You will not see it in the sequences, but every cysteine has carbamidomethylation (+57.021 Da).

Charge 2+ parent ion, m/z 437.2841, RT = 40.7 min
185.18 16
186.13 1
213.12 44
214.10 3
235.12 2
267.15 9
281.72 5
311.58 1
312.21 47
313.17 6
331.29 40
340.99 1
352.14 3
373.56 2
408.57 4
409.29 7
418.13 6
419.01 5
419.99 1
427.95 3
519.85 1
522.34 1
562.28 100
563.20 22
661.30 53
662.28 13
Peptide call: IVVPIPVH (probable, 90%)
Monoisotopic mass: 872.5484 Da; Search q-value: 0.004; Observed mass: 872.554 Da; Order not shown by the fragments: I1-V2, P6-H8
Fragment matches:
* 352.14 = y3
* 562.28 = y5
* 281.72 = y5++
* 661.30 = y6
* 331.29 = y6++
* 213.12 = b2
* 312.21 = b3
* 409.29 = b4
* 522.34 = b5
* 185.18 = a2
* 563.20 = y5 13C
* 662.28 = y6 13C

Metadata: Instrument = Orbitrap Fusion ETD; fragmentation = CID. MS2 resolution: low (0.5 m/z tolerance). Source: synthetic peptides.